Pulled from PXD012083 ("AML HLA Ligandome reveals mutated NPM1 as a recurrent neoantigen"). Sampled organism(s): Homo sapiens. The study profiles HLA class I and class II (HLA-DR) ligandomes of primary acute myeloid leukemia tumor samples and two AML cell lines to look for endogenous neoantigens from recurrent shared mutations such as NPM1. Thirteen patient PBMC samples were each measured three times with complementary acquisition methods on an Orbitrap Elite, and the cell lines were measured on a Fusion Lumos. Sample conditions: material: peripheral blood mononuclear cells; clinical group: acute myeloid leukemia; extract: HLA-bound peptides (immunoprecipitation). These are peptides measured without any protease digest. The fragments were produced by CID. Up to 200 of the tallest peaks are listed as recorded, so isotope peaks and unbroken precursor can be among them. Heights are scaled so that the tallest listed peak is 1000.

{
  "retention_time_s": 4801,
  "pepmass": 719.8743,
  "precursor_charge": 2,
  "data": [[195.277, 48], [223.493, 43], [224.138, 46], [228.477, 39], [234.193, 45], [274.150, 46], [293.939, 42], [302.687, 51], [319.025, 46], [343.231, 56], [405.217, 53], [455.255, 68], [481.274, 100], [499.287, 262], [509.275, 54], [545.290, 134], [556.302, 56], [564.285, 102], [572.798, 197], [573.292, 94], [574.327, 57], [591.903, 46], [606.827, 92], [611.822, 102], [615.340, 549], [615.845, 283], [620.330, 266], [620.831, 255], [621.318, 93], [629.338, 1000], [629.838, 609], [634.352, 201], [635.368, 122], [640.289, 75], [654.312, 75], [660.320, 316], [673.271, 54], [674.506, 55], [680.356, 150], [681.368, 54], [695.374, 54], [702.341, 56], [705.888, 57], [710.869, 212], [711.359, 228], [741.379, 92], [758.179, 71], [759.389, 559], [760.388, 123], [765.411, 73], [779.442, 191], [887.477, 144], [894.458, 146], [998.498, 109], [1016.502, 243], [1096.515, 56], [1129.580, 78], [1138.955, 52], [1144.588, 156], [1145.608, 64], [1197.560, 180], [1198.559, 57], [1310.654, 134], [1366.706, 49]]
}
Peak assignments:
* 680.356 = y_5
* 779.442 = y_6 +V
* 894.458 = y_7 +D
* 1096.515 = y_9 +SD
* 1197.560 = y_10 +T
* 1310.654 = y_11 +L
* 343.231 = b_3 +KLT
* 545.290 = b_5 +SD
* 660.320 = b_6 +D
* 759.389 = b_7 +V
* 887.477 = b_8 +K
* 1144.588 = b_10 +EQ
* 572.798 = b_10++
* 629.338 = b_11++ +I
* 741.379 = b_7-H2O
* 998.498 = b_9-H2O
* 564.285 = b_10-NH3++
* 620.330 = b_11-H2O++
* 710.869 = prec-H2O++
* 711.359 = prec-NH3++
* 499.287 = internal KEQI
* 620.831 = b_11-H2O++ isotope
* 629.838 = b_11++ isotope
* 760.388 = b_7 isotope
* 1198.559 = y_10 isotope
Proposed peptides:
* KLTSDDVKEQIY (near certain)
Modified residues: none
Molecular formula: C63H103N15O23
Error: -0.7 ppm
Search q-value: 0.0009
Measured neutral mass: 1437.734 Da